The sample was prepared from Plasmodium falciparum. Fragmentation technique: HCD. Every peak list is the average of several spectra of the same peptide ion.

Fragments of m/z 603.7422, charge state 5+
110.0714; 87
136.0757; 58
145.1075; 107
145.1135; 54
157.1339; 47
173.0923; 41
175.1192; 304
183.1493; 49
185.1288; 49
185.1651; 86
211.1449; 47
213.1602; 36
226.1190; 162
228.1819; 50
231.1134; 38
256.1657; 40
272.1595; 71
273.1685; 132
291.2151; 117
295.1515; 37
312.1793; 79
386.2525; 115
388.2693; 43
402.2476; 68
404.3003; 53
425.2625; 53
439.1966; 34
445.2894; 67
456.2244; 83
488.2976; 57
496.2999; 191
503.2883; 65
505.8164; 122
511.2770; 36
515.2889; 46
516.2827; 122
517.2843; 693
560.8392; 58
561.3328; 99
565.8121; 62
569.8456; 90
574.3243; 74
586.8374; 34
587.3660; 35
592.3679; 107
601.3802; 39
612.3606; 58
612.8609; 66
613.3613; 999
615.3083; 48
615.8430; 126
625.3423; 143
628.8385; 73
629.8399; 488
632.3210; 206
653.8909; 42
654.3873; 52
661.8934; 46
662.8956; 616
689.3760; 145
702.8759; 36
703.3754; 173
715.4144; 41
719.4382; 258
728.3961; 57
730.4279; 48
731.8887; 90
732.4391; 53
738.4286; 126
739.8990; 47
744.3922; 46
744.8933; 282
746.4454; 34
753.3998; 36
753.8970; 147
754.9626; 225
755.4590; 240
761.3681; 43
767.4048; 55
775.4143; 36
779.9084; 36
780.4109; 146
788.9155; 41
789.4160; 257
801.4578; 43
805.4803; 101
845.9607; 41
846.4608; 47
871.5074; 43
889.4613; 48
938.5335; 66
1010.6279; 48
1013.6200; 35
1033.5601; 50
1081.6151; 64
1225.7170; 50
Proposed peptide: [iTRAQ4plex]-QLMDEK[iTRAQ4plex]PQFTALVSQK[iTRAQ4plex]LEALHR
Est. probability: 99%
Modified residues: an iTRAQ 4-plex tag on the N-terminus, an iTRAQ 4-plex tag on K6 and an iTRAQ 4-plex tag on K16 | Chemical formula: C126[13C]9H224N35[15N]3O37S | Share of listed intensity explained: 67% | Backbone bonds with an ion: 20 of 21 | Order not shown by the fragments: M3-D4
Peak annotations: 613.3613 -> y9(2+), 662.8956 -> y10(2+), 629.8399 -> b8(2+), 175.1192 -> y1, 744.8933 -> b10-18(2+), 719.4382 -> y11(2+), 789.4160 -> b11(2+), 755.4590 -> y12(2+)+i, 754.9626 -> y12(2+), 632.3210 -> b4, 496.2999 -> y4, 703.3754 -> b9(2+), 226.1190 -> int. PQ, 753.8970 -> b10(2+), 780.4109 -> b11-18(2+), 625.3423 -> y5, 273.1685 -> b1, 738.4286 -> y6, 505.8164 -> y7(2+), 386.2525 -> b2, 145.1075 -> intact tag, 805.4803 -> y13(2+), 561.3328 -> y8-17(2+), 569.8456 -> y8(2+), 110.0714 -> imm H, 185.1651 -> int. LV-28, 312.1793 -> y2, 402.2476 -> int. EK[iTRAQ4plex], 565.8121 -> b7(2+), 560.8392 -> y8-18(2+), 488.2976 -> int. SQK[iTRAQ4plex], 425.2625 -> y3, 654.3873 -> y10-17(2+), 1225.7170 -> y9, 1033.5601 -> b6, 185.1288 -> int. AL, 1010.6279 -> y7, 846.4608 -> b12(2+)+i, 157.1339 -> int. AL-28, 761.3681 -> b5, 653.8909 -> y10-18(2+), 173.0923 -> int. TA, 845.9607 -> b12(2+), 601.3802 -> int. SQK[iTRAQ4plex]L, 295.1515 -> y2-17, 213.1602 -> int. LV, 587.3660 -> int. VSQK[iTRAQ4plex], 746.4454 -> y12-17(2+)